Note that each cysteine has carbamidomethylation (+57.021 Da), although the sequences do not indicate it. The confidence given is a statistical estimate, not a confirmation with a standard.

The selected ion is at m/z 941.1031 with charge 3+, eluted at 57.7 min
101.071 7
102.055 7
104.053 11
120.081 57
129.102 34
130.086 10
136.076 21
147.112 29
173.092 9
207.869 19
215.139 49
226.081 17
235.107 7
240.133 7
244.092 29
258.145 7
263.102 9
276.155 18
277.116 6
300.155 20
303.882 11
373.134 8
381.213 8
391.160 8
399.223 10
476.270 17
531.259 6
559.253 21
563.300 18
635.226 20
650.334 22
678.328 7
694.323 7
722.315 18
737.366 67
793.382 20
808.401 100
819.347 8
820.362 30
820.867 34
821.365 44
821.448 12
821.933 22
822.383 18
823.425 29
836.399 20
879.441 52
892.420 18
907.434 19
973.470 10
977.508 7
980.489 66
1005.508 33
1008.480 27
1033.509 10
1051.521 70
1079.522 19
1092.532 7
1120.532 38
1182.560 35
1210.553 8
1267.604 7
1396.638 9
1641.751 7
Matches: unassigned

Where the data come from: The sample originates from Homo sapiens. Sample conditions: material: right atrium biopsy; clinical group: mitral valve regurgitation; fraction: 3. Digestion enzyme: trypsin. For these measurements the instrument was Q Exactive and fragmentation was done by HCD.